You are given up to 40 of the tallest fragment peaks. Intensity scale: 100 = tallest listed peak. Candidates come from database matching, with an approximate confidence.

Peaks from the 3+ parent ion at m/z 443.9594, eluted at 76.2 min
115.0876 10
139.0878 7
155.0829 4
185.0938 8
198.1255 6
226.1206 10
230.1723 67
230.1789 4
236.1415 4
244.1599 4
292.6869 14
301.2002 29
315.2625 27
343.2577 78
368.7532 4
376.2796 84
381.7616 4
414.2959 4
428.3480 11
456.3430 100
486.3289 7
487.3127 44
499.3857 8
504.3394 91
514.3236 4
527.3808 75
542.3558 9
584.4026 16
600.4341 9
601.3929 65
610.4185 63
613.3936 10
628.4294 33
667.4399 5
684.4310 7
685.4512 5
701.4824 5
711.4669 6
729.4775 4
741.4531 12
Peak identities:
  456.34 b2
  504.34 y2
  376.28 y1
  343.26 b1
  527.38 b3
  230.17 whole tag
  601.39 y3
  610.42 b4-H2O
  487.31 y2-NH3
  628.43 b4
  301.20 y3 2+
  315.26 a1
  292.69 y3-NH3 2+
  428.35 a2
  226.12 internal-PQ
  600.43 a4
  499.39 a3
  486.33 y2-H2O
  684.43 y4-H2O
  198.13 internal-PQ-CO
  711.47 b5-H2O
  701.48 a5
  729.48 b5
  244.16 y2-NH3 2+
Peptide matches:
  (+229.16)-LLATTPQK(+229.16) (confidence 99%)
Modifications: a TMT 6/10/11-plex tag on the N-terminus and a TMT 6/10/11-plex tag on K8
Chemical formula: C55[13C]8H110N12[15N]2O16
Theoretical neutral mass: 1328.8433 Da
Bond coverage: 7 of 7
Neutral mass: 1328.856 Da
Residues whose order the peaks leave open: none

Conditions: The sample was taken from Desulfitobacterium hafniense DCB-2. Sample conditions: strain: DCB-2; material: cells; extract: OFF-Gel peptide fraction; fraction: 12. Proteolysis was carried out with trypsin. Measured on Orbitrap Fusion Lumos (HCD).